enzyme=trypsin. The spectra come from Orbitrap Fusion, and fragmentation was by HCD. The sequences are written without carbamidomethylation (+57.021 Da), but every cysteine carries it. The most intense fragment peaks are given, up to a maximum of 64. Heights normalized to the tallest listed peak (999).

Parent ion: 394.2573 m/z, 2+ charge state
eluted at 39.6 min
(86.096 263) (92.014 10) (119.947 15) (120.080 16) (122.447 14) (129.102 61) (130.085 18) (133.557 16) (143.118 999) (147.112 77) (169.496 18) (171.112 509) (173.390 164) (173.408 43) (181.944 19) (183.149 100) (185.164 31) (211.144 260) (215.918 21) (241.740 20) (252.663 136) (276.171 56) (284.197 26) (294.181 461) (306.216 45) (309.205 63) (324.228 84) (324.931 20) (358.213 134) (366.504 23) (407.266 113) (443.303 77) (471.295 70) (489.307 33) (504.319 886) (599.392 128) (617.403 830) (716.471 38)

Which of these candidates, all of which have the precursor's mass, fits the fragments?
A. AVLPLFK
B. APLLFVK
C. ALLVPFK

A, AVLPLFK.

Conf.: 99%
Fragment annotation:
* 147.112 = y1
* 294.181 = y2
* 407.266 = y3
* 504.319 = y4
* 252.663 = y4++
* 617.403 = y5
* 309.205 = y5++
* 716.471 = y6
* 171.112 = b2
* 284.197 = b3
* 129.102 = y1-H2O
* 130.085 = y1-NH3
* 276.171 = y2-H2O
* 143.118 = a2
* 183.149 = int. LP-CO
* 211.144 = int. LP
* 324.228 = int. LPL
* 358.213 = int. PLF
* 471.295 = int. LPLF
* 86.096 = Imm-L/I
* 120.080 = Imm-F